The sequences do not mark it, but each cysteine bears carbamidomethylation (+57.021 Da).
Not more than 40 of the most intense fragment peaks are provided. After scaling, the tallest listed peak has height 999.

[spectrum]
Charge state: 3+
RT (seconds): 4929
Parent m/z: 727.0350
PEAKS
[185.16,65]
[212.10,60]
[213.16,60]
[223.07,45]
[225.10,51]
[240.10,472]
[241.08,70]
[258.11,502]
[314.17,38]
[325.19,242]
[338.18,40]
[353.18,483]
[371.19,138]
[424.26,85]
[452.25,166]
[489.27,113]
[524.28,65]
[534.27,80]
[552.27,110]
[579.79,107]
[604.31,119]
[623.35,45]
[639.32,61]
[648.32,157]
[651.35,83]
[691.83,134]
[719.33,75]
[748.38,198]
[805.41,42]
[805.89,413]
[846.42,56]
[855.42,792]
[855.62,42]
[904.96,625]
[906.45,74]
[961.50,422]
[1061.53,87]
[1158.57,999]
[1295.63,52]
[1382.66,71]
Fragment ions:
- 489.27: y4
- 604.31: y5
- 719.33: y6
- 1061.53: y10
- 1158.57: y11
- 579.79: y11(2+)
- 1295.63: y12
- 648.32: y12(2+)
- 1382.66: y13
- 691.83: y13(2+)
- 748.38: y14(2+)
- 805.89: y15(2+)
- 855.42: y16(2+)
- 904.96: y17(2+)
- 961.50: y18(2+)
- 258.11: b2
- 371.19: b3
- 639.32: y12-18(2+)
- 846.42: y16-18(2+)
- 240.10: b2-18
- 241.08: b2-17
- 353.18: b3-18
- 452.25: b4-18
- 185.16: internal IV-28
- 213.16: internal IV
- 225.10: internal SH
- 314.17: internal VVD
- 338.18: internal LSH
Candidates, best first:
* EQIVVDLSHPGVSVDDQVSR (confident, 99%)
Elemental formula: C92H151N27O34 | Monoisotopic mass: 2178.0917 Da | Cleavages seen: 12 of 19 | Protein's organism: Cricetulus griseus | Residues the ladder does not order: E1-Q2, G11-V14, Q17-R20

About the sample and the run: Sample from Cricetulus griseus. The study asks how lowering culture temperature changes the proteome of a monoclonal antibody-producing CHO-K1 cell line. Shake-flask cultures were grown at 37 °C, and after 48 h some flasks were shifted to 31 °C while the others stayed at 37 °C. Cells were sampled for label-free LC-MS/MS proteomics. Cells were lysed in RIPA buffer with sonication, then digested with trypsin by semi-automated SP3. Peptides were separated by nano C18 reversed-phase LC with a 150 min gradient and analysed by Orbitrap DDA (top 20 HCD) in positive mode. Conditions of this sample: strain: CHO-K1 (monoclonal antibody producing); material: cells; medium: SFM-II; treatment: temperature shift to 31 °C. Peptides were generated by digestion with trypsin. Instrument = Orbitrap Eclipse; fragmentation = HCD.